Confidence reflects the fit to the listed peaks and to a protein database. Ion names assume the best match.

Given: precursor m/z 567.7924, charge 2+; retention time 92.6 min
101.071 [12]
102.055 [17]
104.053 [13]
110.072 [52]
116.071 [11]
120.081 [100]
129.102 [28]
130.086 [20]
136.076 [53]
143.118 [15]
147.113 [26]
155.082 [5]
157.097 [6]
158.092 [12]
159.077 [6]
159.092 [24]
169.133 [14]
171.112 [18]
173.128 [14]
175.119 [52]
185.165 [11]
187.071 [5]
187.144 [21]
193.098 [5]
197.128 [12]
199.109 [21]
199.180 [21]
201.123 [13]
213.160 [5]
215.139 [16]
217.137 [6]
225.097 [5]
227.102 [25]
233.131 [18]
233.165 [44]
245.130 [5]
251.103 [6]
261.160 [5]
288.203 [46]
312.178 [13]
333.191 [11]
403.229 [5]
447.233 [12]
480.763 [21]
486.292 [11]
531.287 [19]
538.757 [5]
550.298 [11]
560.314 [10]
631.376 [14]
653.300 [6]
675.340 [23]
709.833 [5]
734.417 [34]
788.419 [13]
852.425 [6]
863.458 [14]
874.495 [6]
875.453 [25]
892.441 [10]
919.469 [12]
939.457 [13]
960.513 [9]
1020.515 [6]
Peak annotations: 102.06 is E immonium | 120.08 is F immonium | 158.09 is y1-NH3+ | 175.12 is y1+ | 288.20 is y2+ | 480.76 is y8++ | 550.30 is y4+ | 734.42 is y6+ | 863.46 is y7+ | 960.51 is y8+
Likeliest peptide: SSPEALDFIR
Est. probability: 0.95
Chemical formula: C50H79N13O17
Theoretical neutral mass: 1133.5717 Da
Matched intensity: 29%
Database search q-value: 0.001
Source protein: Rho GTPase-activating protein 36 (ARHGAP36, Q6ZRI8)
Location: 443-452
Species: Homo sapiens
Precursor neutral mass: 1133.570 Da
Order not fixed by the main ion series: A5-L6, D7-F8

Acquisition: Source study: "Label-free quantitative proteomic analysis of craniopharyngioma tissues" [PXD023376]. Taxon: Homo sapiens. Protein digestion was performed with trypsin. Precursors were fragmented using HCD; instrument: Q Exactive Plus.